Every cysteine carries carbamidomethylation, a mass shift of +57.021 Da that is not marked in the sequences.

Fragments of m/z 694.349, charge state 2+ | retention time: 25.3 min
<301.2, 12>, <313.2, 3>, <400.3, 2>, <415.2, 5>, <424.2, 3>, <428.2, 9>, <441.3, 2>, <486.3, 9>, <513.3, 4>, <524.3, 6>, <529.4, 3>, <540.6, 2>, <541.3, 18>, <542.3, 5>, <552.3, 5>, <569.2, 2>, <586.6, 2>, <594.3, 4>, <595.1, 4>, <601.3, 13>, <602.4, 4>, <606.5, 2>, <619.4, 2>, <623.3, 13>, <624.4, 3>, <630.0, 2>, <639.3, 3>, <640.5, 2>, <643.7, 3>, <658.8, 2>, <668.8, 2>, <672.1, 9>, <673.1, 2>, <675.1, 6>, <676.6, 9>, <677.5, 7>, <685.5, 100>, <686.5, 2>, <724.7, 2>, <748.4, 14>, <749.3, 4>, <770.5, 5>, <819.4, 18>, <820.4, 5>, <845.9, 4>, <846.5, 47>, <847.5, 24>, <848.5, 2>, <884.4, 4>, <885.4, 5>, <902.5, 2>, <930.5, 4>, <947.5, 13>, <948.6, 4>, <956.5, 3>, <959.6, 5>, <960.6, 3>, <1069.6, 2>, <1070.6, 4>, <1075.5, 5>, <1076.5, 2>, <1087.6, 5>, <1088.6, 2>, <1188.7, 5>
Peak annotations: 301.2 y3 +PGK | 415.2 y4 +N | 486.3 y5 +A | 601.3 y6 +D | 748.4 y7 +F | 819.4 y8 +A | 947.5 y9 +Q | 1075.5 y10 +Q | 1188.7 y11 +L | 313.2 b3 +QAL | 441.3 b4 +Q | 902.5 b8 | 1087.6 b10 +AN | 930.5 y9-17 | 424.2 b4-17 | 552.3 b5-17 | 623.3 b6-17 | 770.5 b7-17 | 884.4 b8-18 | 885.4 b8-17 | 956.5 b9-17 | 1070.6 b10-17 | 541.3 a5 | 685.5 precursor-18^2+ | 602.4 y6 13C | 624.4 b6-17 13C | 749.3 y7 13C | 820.4 y8 13C | 948.6 y9 13C | 1076.5 y10 13C | 1088.6 b10 13C
Candidate: QALQQAFDANPGK
Assignment confidence: 0.99
Alternatives: none
Molecular formula: C60H94N18O20; Calculated monoisotopic mass: 1386.6892 Da; Explained intensity: 61%; Bond coverage: 9 of 12; Source protein: Uncharacterized protein YqkB (yqkB, P54565); Location: 11-23; Species: Bacillus subtilis; Observed mass: 1386.683 Da; Order not shown by the fragments: Q1-A2, P11-K13

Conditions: The biological source of the sample is Bacillus subtilis subsp. subtilis str. 168. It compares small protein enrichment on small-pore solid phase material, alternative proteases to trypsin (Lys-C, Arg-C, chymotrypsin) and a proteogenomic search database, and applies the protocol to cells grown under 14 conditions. Recorded for this sample: strain: 168 trp+; material: cells (intracellular proteins); extract: Lys-C digest; method: LTQ Orbitrap Elite, CID. Peptides were generated by digestion with trypsin. The technique used to fragment the peptides was CID. Low-resolution MS/MS; allow 0.5 m/z on fragment masses.